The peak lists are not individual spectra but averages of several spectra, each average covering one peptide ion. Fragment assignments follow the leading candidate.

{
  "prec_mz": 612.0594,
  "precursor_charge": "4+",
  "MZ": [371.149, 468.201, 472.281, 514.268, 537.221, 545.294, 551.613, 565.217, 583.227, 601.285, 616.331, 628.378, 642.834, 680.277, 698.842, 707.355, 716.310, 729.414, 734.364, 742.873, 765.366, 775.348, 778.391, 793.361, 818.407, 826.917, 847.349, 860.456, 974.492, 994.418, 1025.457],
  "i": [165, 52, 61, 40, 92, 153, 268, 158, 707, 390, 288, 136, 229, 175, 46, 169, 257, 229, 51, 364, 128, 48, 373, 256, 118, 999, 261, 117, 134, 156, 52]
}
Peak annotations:
| m/z | ion |
|---|---|
| 472.281 | y4 |
| 628.378 | y5 |
| 514.268 | y8(2+) |
| 642.834 | y11(2+) |
| 707.355 | y12(2+) |
| 742.873 | y13(2+) |
| 778.391 | y14(2+) |
| 826.917 | y15(2+) |
| 551.613 | y15(3+) |
| 371.149 | b4 |
| 468.201 | b5 |
| 583.227 | b6 |
| 680.277 | b7 |
| 793.361 | b8 |
| 698.842 | y12-NH3(2+) |
| 734.364 | y13-NH3(2+) |
| 818.407 | y15-NH3(2+) |
| 565.217 | b6-H2O |
| 775.348 | b8-H2O |
| 765.366 | a8 |
Call: PGSEPDPLPAAEGSLFHDRPTVR (0.99)
Modifications: none; Elemental formula: C107H165N31O35; Calculated mass: 2444.2084 Da; Matched intensity: 68%; Bond coverage: 12 of 22; Order taken from the database: P1-E4, G13-L15, F16-D18, P20-R23

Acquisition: Source species: Zea mays. Frag. method: CID.